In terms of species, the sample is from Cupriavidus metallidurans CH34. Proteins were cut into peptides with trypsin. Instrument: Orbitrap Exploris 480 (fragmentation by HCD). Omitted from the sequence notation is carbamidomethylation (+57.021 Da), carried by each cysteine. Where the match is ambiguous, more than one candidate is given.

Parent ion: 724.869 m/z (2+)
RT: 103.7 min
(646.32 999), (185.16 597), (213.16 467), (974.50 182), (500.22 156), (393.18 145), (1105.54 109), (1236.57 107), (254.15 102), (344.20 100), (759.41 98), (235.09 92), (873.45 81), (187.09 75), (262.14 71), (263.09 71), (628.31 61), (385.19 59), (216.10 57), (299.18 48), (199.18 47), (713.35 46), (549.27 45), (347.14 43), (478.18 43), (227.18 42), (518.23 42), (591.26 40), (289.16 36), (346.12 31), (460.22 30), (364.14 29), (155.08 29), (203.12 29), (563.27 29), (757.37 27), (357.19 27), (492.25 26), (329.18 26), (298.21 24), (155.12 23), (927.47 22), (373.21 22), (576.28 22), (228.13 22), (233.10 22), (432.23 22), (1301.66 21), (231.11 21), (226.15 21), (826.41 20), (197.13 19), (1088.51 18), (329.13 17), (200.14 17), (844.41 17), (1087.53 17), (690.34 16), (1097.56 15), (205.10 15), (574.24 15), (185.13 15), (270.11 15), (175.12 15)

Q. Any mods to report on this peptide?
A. Negative.

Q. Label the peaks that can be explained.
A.
646.32 → y6
185.16 → a2
213.16 → b2
974.50 → y9
500.22 → PGVMD internal
393.18 → y3
1105.54 → y10
1236.57 → y11
254.15 → PGV internal
344.20 → b3
759.41 → y7
235.09 → MM-CO internal
873.45 → y8
262.14 → y2
263.09 → MM internal
628.31 → y6-H2O
385.19 → PGVM internal
216.10 → TN internal
549.27 → y5
347.14 → MTN internal
478.18 → MMTN internal
346.12 → MMT-H2O internal
460.22 → MTNI internal
364.14 → MMT internal
155.08 → PG internal
203.12 → VM-CO internal
492.25 → y4
329.18 → TNI internal
228.13 → NI internal
233.10 → MT internal
231.11 → VM internal
1088.51 → y10-NH3
329.13 → MTN-H2O internal
200.14 → NI-CO internal
1087.53 → y10-H2O
690.34 → b6
205.10 → MT-CO internal

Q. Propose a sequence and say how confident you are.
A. LVMMTNIPGVMDK
ID confidence: 99%

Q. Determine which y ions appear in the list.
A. y2, y3, y4, y5, y6, y7, y8, y9, y10 and y11.

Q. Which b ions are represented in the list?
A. b2, b3 and b6.

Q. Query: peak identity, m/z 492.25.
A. Peak at m/z 492.25, assigned y4: the last 4 residues (VMDK), charge 1+.

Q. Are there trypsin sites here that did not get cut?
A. No, none.